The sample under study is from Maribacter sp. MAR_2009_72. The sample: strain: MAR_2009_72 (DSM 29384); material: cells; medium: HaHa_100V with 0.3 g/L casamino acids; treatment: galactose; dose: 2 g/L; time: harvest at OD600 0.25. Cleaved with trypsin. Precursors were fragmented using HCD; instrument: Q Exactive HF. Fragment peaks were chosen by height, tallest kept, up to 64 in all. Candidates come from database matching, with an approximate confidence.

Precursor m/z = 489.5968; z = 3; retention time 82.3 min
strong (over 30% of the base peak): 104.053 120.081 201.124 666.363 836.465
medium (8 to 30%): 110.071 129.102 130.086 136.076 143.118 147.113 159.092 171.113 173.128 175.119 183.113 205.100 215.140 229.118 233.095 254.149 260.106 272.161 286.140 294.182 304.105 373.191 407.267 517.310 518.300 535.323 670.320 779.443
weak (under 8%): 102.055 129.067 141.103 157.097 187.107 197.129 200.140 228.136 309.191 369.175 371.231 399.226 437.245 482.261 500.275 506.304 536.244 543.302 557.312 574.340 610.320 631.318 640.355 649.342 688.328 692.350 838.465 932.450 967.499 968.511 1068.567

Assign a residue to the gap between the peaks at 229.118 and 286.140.
The interval measures 57.022 and matches glycine (G), residue mass 57.021.

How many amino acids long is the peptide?
It has 13 residues.

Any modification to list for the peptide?
No modification to report.

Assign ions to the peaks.
  147.11 y(1)+ +K
  294.18 y(2)+ +F
  407.27 y(3)+ +L
  535.32 y(4)+ +Q
  666.36 y(5)+ +M
  779.44 y(6)+ +I
  836.47 y(7)+ +G
  967.50 y(8)+ +M
  1068.57 y(9)+ +T
  229.12 b(2)+ +DL
  286.14 b(3)+ +G
  399.23 b(4)+ +L
  500.28 b(5)+ +T
  631.32 b(6)+ +M
  688.33 b(7)+ +G
  932.45 b(9)+ +IM
  129.10 y(1)-H2O+
  130.09 y(1)-NH3+
  517.31 y(4)-H2O+
  518.30 y(4)-NH3+
  649.34 y(5)-NH3+
  482.26 b(5)-H2O+
  670.32 b(7)-H2O+
  201.12 a(2)+
  371.23 a(4)+
  143.12 int(LG-CO)
  171.11 int(LG)
  197.13 int(LT-H2O)
  205.10 int(TM-CO)
  215.14 int(LT)
  233.10 int(TM)
  254.15 int(GLT-H2O)
  260.11 int(MQ)
  272.16 int(GLT)
  373.19 int(IMQ)
  104.05 immonium M
  120.08 immonium F

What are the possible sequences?
DLGLTMGIMQLFK
Estimated probability: 99%

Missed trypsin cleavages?
There are none.

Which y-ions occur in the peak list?
y1, y2, y3, y4, y5, y6, y7, y8 and y9.